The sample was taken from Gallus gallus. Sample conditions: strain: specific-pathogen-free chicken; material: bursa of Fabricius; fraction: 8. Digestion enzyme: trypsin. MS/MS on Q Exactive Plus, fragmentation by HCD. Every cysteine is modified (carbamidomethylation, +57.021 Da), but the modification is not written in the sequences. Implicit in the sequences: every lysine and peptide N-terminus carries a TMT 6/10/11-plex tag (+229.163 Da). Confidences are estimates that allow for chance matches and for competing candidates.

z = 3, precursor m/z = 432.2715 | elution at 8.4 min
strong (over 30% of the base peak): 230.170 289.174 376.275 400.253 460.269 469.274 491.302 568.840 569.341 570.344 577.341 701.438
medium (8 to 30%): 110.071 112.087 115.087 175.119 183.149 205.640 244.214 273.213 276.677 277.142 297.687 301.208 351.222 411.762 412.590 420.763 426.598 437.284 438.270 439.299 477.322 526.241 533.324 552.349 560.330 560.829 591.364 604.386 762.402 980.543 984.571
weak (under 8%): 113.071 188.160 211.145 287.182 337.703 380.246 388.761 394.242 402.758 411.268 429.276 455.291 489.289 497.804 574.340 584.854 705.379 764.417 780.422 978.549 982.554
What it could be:
1. AHRPLDK: 99%
PTMs: only the fixed ones | Monoisotopic mass: 1293.7923 Da | Precursor mass error: +0.3 ppm | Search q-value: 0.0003 | Source protein: Fibrinogen beta chain (FGB, Q02020) | Observed mass: 1293.793 Da | Order taken from the database: none
Fragment matches:
Imm-H	110.071
Imm-R-NH3	112.087
intact tag	230.170
a1+	273.213
b3-NH3++	289.174
b3++	297.687
b1+	301.208
b4-NH3++	337.703
y4++	351.222
y1+	376.275
b5-NH3++	394.242
b5++	402.758
y5-NH3++	420.763
p-NH3+++	426.598
y5++	429.276
b2+	438.270
b6++	460.269
y6-NH3++	489.289
y2+	491.302
y6++	497.804
b3-NH3+	577.341
y3+	604.386
y4+	701.438